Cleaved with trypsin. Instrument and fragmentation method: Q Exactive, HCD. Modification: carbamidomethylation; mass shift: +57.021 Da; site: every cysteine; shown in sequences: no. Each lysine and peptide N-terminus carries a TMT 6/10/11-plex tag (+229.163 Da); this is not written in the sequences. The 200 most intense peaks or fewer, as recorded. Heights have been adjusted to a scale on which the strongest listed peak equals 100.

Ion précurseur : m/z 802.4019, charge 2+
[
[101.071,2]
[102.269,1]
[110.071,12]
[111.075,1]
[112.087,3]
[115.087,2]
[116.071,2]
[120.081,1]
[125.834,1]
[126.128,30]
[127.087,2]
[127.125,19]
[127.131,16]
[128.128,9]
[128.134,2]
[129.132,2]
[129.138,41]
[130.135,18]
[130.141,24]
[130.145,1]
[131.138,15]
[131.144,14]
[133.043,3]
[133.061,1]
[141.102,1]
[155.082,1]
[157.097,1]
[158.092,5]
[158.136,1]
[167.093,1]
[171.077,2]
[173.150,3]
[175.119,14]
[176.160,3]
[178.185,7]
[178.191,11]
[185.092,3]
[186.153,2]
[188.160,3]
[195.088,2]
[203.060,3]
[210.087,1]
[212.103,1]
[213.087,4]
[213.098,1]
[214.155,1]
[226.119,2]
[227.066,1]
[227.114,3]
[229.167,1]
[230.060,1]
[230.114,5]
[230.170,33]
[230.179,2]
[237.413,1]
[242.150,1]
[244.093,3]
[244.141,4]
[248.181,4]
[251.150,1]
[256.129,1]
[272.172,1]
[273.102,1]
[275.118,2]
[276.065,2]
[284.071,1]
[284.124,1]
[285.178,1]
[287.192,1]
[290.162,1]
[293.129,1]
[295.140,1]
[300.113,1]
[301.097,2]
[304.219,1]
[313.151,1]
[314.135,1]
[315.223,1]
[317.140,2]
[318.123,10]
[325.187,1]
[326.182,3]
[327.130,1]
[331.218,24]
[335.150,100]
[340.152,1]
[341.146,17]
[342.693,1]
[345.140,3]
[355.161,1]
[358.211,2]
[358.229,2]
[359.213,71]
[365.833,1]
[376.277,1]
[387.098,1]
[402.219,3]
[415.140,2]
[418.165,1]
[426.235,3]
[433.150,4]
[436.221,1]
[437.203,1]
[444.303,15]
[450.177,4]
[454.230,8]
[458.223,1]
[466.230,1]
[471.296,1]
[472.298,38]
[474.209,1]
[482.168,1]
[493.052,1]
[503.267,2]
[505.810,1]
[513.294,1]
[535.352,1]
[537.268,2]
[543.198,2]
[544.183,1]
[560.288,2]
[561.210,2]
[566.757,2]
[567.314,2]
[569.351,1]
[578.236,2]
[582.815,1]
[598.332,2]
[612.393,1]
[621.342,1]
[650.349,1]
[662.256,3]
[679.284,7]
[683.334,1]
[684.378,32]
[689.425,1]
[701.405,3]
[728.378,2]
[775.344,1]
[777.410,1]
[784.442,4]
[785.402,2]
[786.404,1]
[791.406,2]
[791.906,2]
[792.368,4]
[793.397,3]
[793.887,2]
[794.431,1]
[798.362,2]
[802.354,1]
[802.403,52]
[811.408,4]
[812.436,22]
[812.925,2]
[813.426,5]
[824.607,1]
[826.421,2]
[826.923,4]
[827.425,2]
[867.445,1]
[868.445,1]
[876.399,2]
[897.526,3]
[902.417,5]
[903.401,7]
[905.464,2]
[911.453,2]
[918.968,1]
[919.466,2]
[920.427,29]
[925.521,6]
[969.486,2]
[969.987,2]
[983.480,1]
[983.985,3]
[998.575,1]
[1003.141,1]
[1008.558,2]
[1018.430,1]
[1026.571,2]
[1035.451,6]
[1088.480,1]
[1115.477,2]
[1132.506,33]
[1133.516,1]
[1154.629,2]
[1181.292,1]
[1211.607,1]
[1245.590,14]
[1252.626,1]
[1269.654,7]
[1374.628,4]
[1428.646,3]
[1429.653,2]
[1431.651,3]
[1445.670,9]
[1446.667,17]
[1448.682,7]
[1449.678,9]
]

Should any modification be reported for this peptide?
No modifications to list.

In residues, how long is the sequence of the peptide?
Residue count: 11.

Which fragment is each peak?
175.119: y1; 335.150: y2; 450.177: y3; 578.236: y4; 679.284: y5; 792.368: y6; 920.427: y7; 1035.451: y8; 1132.506: y9; 566.757: y9(2+); 1245.590: y10; 359.213: b1; 472.298: b2; 569.351: b3; 684.378: b4; 812.436: b5; 925.521: b6; 1026.571: b7; 1154.629: b8; 1269.654: b9; 158.092: y1-NH3; 317.140: y2-H2O; 318.123: y2-NH3; 433.150: y3-NH3; 561.210: y4-NH3; 662.256: y5-NH3; 775.344: y6-NH3; 902.417: y7-H2O; 903.401: y7-NH3; 1018.430: y8-NH3; 1115.477: y9-NH3; 794.431: b5-H2O; 1008.558: b7-H2O; 1252.626: b9-NH3; 331.218: a1; 444.303: a2; 784.442: a5; 897.526: a6; 998.575: a7; 793.397: parent-H2O(2+); 793.887: parent-NH3(2+); 802.403: parent(2+); 185.092: internal PD-CO; 212.103: internal TQ-H2O; 213.087: internal PD; 214.155: internal QI-CO; 230.114: internal TQ; 242.150: internal QI; 244.093: internal DQ; 276.065: internal DC; 327.130: internal TQD-H2O; 341.146: internal PDQ; 345.140: internal TQD; 454.230: internal LPDQ; 458.223: internal DQIT; 683.334: internal PDQITQ; 101.071: immonium Q; 112.087: immonium R-NH3; 133.043: immonium C(cam); 230.170: whole tag; 126.128: reporter; 127.125: reporter; 127.131: reporter; 128.128: reporter; 128.134: reporter; 129.132: reporter; 129.138: reporter; 130.135: reporter; 130.141: reporter; 130.145: reporter; 131.138: reporter; 131.144: reporter; 1133.516: y9 M+1

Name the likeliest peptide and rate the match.
ELPDQITQDCR (near certain)

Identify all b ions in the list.
b1, b2, b3, b4, b5, b6, b7, b8 and b9.